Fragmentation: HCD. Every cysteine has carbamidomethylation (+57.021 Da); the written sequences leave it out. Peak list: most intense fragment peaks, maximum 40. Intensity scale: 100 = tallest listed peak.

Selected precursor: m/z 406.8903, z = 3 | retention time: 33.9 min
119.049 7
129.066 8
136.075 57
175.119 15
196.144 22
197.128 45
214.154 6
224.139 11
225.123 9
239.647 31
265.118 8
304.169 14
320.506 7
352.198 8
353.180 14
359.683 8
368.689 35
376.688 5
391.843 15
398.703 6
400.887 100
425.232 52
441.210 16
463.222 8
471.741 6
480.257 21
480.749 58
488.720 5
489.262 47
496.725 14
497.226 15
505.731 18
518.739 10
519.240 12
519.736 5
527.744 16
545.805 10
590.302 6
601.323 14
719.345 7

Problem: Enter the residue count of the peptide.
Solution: Residues: 9.

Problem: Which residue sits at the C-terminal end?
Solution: Arginine, R.

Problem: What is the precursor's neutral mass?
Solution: 1217.649 Da, calculated as (m/z − 1.00728) × 3.

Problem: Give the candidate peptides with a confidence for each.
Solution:
  QLQIEEFRR - confident, 99%

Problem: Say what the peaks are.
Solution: 175.119 (y1) | 214.154 (a2) | 224.139 (b2-H2O) | 225.123 (b2-NH3) | 239.647 (y3 2+) | 304.169 (y4 2+) | 352.198 (b3-H2O) | 353.180 (b3-NH3) | 359.683 (y5-H2O 2+) | 368.689 (y5 2+) | 400.887 (precursor-H2O 3+) | 425.232 (y6 2+) | 480.257 (y7-H2O 2+) | 480.749 (y7-NH3 2+) | 489.262 (y7 2+) | 519.240 (int(IEEF)) | 545.805 (y8 2+) | 590.302 (y4-NH3) | 719.345 (y5-NH3)

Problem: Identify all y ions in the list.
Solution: y1, y3, y4, y5, y6, y7 and y8.